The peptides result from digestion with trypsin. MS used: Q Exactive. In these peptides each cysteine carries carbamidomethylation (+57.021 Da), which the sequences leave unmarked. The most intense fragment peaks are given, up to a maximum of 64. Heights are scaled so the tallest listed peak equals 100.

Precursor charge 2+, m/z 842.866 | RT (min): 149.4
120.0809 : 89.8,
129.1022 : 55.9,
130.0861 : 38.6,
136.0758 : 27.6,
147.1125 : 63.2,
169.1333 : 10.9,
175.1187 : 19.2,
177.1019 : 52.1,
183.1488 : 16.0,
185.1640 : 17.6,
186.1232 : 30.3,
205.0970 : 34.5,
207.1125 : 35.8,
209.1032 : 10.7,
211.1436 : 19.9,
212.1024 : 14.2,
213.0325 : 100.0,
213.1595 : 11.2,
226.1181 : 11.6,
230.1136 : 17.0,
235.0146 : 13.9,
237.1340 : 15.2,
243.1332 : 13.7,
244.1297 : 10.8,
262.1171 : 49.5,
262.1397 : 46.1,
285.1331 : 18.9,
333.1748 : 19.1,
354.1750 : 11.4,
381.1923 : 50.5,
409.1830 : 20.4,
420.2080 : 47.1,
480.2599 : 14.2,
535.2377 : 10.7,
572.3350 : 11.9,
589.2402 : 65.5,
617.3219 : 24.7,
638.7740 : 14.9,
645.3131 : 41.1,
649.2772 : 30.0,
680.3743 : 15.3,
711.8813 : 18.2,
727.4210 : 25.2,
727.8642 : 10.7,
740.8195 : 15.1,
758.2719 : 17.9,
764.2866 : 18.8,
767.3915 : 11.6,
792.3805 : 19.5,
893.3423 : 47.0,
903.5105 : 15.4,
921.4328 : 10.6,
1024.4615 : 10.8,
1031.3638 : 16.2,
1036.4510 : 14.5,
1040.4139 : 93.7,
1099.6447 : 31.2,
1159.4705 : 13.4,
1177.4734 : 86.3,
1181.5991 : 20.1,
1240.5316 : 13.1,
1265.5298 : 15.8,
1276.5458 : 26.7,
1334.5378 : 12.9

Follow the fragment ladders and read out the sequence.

With a charge of 2+, the precursor at m/z 842.866 amounts to 1683.717 Da as a neutral molecule.

Start at 19.018 (water plus a proton) and follow the y series from the C-terminus:
y1 147.1125: +128.0947 = K
y2 262.1397: +115.0272 = D
y3 333.1748: +71.0351 = A
y4 420.2080: +87.0332 = S
y5 535.2377: +115.0297 = D
y6 649.2772: +114.0395 = N
y8 893.3423: +244.0651 = possibly D + E
y9 1040.4139: +147.0716 = F
y10 1177.4734: +137.0595 = H
y11 1276.5458: +99.0724 = V
Subtracting the last y ion from MH+: 408.18 = residues left unassigned

Here is the b series, read from the N-terminus and starting from a proton (1.007):
b2 205.0970: +204.0897 = possibly F + G
b3 262.1171: +57.0201 = G
b4 409.1830: +147.0659 = F
b6 645.3131: +236.1301 = possibly H + V
b7 792.3805: +147.0674 = F
b9 1036.4510: +244.0705 = possibly D + E, or M(+15.99) + P
b11 1265.5298: +229.0788 = possibly D + N

Combined: (204.0897 Da)GFVHF(244.0705 Da)NDSADK. These steps give only the mass of each gap.

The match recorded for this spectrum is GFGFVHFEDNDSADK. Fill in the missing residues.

The gap of 204.0897 is GF, calculated 204.090.
The gap of 244.0705 is ED, calculated 244.070.
Total: 1683.717 Da calculated, 1683.717 Da from the precursor.

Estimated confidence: 0.99
Fragment annotation:
| m/z | ion |
|---|---|
| 120.0809 | Imm-F |
| 129.1022 | y1-H2O |
| 130.0861 | y1-NH3 |
| 147.1125 | y1 |
| 177.1019 | a2 |
| 205.0970 | b2 |
| 237.1340 | int VH |
| 244.1297 | y2-H2O |
| 262.1171 | b3 |
| 262.1397 | y2 |
| 285.1331 | int HF |
| 333.1748 | y3 |
| 381.1923 | a4 |
| 409.1830 | b4 |
| 420.2080 | y4 |
| 535.2377 | y5 |
| 589.2402 | y10(2+) |
| 617.3219 | a6 |
| 638.7740 | y11(2+) |
| 645.3131 | b6 |
| 649.2772 | y6 |
| 740.8195 | y13(2+) |
| 792.3805 | b7 |
| 893.3423 | y8 |
| 1036.4510 | b9 |
| 1040.4139 | y9 |
| 1159.4705 | y10-H2O |
| 1177.4734 | y10 |
| 1265.5298 | b11 |
| 1276.5458 | y11 |
| 1334.5378 | b12-H2O |